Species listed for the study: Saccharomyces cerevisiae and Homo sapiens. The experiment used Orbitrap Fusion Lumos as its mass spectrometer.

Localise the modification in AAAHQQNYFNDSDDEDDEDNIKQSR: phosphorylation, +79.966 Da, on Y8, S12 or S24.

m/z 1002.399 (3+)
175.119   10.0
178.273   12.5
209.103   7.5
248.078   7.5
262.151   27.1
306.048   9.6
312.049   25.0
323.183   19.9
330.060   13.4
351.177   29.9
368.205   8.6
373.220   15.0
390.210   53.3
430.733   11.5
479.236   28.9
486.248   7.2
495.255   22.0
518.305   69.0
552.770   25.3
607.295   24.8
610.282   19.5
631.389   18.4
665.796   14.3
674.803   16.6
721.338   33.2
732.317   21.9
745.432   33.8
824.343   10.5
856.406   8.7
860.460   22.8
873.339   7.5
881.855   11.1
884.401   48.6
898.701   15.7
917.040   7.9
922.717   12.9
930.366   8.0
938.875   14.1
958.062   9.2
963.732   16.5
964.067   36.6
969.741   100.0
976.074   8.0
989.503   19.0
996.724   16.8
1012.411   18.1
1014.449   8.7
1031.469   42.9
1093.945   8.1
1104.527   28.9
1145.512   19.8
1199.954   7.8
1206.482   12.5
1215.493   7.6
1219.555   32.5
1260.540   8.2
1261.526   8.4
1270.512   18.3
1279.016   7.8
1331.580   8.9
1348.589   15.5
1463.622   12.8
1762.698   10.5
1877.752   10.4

The ions b8 at 884.401, b9 at 1031.469 and b10 at 1145.512 fit S12 and not Y8. What is seen for y3 at 390.210, y4 at 518.305 and y6 at 745.432 fits S12 and does not fit S24. S12 bears the modification, and the peptide is AAAHQQNYFNDS(ph)DDEDDEDNIKQSR.

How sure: very strong, 99%
Peak annotations:
- y1, 175.119
- int(AH), 209.103
- y2, 262.151
- a4, 323.183
- b4, 351.177
- y6++, 373.220
- y3, 390.210
- y7++, 430.733
- b5, 479.236
- y8-H2O++, 486.248
- y8++, 495.255
- y4, 518.305
- y9++, 552.770
- b6, 607.295
- y10++, 610.282
- y5, 631.389
- y11-H2O++, 665.796
- y11++, 674.803
- b7, 721.338
- y12++, 732.317
- y6, 745.432
- y14-H3PO4++, 824.343
- a8, 856.406
- y7, 860.460
- y15-H3PO4++, 881.855
- b8, 884.401
- y16-H3PO4++, 938.875
- precursor-H3PO4+++, 969.741
- y8, 989.503
- precursor-NH3+++, 996.724
- y17-H3PO4++, 1012.411
- b9-NH3, 1014.449
- b9, 1031.469
- y18-H3PO4++, 1093.945
- y9, 1104.527
- b10, 1145.512
- y19++, 1199.954
- y10, 1219.555
- b11, 1260.540
- b11 isotope, 1261.526
- y21-H3PO4++, 1279.016
- y11-NH3, 1331.580
- y11, 1348.589
- y12, 1463.622
- y15-H3PO4, 1762.698